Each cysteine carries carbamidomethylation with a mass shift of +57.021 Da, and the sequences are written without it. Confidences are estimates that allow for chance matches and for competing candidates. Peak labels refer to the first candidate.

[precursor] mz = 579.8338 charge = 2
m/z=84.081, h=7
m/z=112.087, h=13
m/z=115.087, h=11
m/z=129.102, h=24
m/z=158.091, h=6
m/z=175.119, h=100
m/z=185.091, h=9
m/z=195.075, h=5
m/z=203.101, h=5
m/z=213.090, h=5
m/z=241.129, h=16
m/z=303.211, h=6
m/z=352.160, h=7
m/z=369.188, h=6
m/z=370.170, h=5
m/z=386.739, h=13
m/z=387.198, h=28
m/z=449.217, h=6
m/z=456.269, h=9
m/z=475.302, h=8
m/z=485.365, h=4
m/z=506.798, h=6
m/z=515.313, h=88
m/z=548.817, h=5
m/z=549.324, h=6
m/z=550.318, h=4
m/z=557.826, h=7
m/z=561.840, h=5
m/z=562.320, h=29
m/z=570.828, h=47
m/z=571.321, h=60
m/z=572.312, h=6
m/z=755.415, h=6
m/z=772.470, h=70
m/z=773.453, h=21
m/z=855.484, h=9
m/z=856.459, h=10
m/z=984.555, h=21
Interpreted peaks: y1 = 175.119; y2 = 303.211; y4 = 475.302; y5 = 562.320; y7 = 772.470; y7^2 = 386.739; y9^2 = 515.313; b3 = 387.198; b7 = 755.415; b8 = 856.459; b9 = 984.555; y1-NH3 = 158.091; y8-NH3^2 = 456.269; y9-NH3^2 = 506.798; b2-H2O = 213.090; b3-H2O = 369.188; b3-NH3 = 370.170; a2 = 203.101; prec-H2O^2 = 570.828; prec-NH3^2 = 571.321; Imm-K-NH3 = 84.081; Imm-R-NH3 = 112.087
Top hit: ETRPLSATKR
Confidence: 0.99
Theoretical neutral mass: 1157.6517 Da
Backbone bonds with an ion: 7 of 9
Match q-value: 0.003
Source protein: Small ribosomal subunit protein uS17 (rpsQ, P0A4B3)
Residues: 64-73
Observed mass: 1157.653 Da
Cleavage: one end was not made by the enzyme

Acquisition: The sample derives from Streptococcus pneumoniae TIGR4. Conditions of this sample: strain: TIGR4; material: purified 70S ribosome; genotype: wild type; extract: in-gel trypsin digest, three gel slices. Proteolysis was carried out with trypsin. Measurements were performed with Q Exactive HF as the instrument.